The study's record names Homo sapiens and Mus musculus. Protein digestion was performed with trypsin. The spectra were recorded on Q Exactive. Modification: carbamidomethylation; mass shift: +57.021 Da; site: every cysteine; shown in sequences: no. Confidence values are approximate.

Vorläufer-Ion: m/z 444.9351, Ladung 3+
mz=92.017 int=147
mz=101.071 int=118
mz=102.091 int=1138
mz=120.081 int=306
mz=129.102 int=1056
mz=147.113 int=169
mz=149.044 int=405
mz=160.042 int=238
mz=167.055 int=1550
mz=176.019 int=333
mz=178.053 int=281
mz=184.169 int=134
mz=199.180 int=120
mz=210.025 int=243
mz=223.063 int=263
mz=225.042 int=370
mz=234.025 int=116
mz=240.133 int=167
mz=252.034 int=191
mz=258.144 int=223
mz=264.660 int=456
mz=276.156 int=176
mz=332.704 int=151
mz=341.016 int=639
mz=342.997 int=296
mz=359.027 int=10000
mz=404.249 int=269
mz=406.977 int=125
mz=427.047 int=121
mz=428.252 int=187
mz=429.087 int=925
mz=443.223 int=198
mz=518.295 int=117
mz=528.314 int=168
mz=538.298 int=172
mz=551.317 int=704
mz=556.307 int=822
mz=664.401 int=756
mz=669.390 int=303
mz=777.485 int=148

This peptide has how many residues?
The peptide is 12 residues long.

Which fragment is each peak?
147.11 is y1 +K, 276.16 is y2 +E, 404.25 is y3 +K, 551.32 is y4 +F, 664.40 is y5 +L, 332.70 is y5^2+, 777.49 is y6 +I, 443.22 is b5, 556.31 is b6 +I, 669.39 is b7 +I, 129.10 is y1-18, 258.14 is y2-18, 240.13 is b3-17, 120.08 is b3-18^2+, 538.30 is b6-18, 101.07 is a2, 528.31 is a6

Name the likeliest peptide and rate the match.
1) GAKEGIILFKEK (confidence 99%)